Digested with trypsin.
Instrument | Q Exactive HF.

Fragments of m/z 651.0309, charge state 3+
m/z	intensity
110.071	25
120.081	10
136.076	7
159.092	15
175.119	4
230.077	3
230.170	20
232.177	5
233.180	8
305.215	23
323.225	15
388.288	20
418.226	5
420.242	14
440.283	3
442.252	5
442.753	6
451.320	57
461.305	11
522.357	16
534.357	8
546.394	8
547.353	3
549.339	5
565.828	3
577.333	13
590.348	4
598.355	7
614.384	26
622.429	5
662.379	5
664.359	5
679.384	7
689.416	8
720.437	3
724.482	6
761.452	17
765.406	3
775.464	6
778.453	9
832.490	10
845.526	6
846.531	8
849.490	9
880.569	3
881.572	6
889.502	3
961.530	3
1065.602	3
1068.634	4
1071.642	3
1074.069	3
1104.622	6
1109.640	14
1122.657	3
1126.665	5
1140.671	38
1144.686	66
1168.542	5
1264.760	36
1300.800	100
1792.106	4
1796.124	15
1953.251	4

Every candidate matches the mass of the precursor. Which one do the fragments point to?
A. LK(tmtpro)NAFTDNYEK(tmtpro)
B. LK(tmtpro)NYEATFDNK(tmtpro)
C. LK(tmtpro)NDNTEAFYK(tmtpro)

Choice C, LK(tmtpro)NDNTEAFYK(tmtpro). b and y ions matched to peaks: 2 for A, 2 for B and 8 for C.

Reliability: 99%
Peaks accounted for: 451.320 y1; 614.384 y2; 761.452 y3; 832.490 y4; 961.530 y5; 546.394 b2; 775.464 b4; 889.502 b5; 120.081 imm(F); 136.076 imm(Y); 305.215 cleaved tag